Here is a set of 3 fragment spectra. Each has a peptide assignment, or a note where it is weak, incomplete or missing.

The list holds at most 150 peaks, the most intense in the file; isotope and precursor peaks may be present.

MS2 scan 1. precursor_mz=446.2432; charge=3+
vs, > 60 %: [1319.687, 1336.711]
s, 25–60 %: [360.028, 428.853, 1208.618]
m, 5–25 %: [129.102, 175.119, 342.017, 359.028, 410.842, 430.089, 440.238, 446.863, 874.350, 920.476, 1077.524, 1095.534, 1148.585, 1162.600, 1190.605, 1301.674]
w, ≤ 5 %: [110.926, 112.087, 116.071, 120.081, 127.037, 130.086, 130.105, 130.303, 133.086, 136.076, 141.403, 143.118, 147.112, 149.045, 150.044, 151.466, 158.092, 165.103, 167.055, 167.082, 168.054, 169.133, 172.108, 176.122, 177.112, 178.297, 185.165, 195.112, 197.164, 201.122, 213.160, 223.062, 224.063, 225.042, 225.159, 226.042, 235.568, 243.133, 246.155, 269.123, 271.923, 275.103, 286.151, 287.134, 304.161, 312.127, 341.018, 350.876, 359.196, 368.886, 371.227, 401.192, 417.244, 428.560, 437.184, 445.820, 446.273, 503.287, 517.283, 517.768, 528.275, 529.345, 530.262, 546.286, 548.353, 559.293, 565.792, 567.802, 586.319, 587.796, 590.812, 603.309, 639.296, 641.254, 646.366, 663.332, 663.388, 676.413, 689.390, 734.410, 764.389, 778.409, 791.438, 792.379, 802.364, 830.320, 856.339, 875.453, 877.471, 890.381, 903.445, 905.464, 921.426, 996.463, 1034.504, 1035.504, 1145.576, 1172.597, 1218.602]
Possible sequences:
1) KLVILEGELER with a calcium ion in place of two protons (+37.947 Da) (unlocalised) (good)
Neutral mass: 1335.708 Da
Ion assignments: {"1336.711": "prec", "1208.618": "y10", "1095.534": "y9", "1190.605": "y10-18", "175.119": "y1", "440.238": "prec-18^3+", "1077.524": "y9-18", "920.476": "b8", "1162.600": "b10", "417.244": "y3", "903.445": "b8-17", "996.463": "y8", "286.151": "y2-18", "734.410": "b6", "1145.576": "b10-17", "603.309": "y5", "304.161": "y2", "791.438": "b7", "546.286": "y4", "528.275": "y4-18", "225.159": "b2-17", "517.283": "b9^2+", "359.196": "b6-17^2+", "112.087": "imm. R-17", "176.122": "y1 13C", "158.092": "y1-17", "287.134": "y2-17"}

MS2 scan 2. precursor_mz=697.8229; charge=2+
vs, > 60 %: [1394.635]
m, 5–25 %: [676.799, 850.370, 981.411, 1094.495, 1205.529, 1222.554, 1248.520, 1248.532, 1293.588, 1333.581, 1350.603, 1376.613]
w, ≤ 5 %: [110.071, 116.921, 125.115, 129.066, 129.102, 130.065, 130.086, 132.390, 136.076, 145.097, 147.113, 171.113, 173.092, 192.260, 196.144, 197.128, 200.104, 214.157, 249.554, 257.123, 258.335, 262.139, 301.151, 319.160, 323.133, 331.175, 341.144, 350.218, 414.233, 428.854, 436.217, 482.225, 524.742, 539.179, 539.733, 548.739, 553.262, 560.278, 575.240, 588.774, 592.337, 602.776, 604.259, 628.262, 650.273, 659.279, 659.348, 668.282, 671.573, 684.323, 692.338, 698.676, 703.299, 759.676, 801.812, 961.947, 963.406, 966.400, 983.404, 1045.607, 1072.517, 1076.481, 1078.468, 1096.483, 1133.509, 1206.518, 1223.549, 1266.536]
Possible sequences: no confident match
Neutral mass: 1393.631 Da

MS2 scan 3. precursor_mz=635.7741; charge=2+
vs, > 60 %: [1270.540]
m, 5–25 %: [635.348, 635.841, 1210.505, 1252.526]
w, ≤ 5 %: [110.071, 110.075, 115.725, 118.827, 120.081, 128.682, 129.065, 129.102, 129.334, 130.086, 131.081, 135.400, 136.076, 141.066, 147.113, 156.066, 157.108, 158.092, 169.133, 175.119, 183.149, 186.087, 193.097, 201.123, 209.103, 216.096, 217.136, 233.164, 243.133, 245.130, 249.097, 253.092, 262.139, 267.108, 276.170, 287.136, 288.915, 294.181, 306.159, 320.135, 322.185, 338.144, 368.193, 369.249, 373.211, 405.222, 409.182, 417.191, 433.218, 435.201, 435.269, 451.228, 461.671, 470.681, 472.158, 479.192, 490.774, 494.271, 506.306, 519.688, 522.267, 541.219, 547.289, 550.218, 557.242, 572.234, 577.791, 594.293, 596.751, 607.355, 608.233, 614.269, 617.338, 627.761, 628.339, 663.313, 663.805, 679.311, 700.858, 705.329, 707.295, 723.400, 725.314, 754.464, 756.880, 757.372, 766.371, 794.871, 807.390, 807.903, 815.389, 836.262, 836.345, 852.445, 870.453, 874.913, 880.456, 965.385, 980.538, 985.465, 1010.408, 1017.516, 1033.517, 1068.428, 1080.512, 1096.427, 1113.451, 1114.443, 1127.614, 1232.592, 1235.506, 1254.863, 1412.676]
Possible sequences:
1) ALEQQVEEMR + a calcium ion in place of two protons (+37.947 Da) (site open) (tentative)
Neutral mass: 1269.534 Da
Ion assignments: {"1270.540": "prec", "836.345": "b7", "417.191": "y3-18", "175.119": "y1", "306.159": "y2", "1096.427": "b9", "965.385": "b8", "435.201": "y3", "608.233": "b5", "663.313": "y5", "157.108": "y1-18", "1068.428": "a9", "158.092": "y1-17"}

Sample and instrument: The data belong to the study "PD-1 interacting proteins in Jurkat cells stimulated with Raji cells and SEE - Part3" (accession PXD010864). Derived from Homo sapiens. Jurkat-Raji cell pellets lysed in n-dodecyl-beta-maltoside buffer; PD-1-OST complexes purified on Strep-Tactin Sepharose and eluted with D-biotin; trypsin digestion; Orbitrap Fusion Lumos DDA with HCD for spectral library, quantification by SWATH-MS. Digest: trypsin. Measurements were performed with Orbitrap Fusion Lumos as the instrument. Processing: isotope clusters collapsed and converted to charge 1; other peaks left as measured.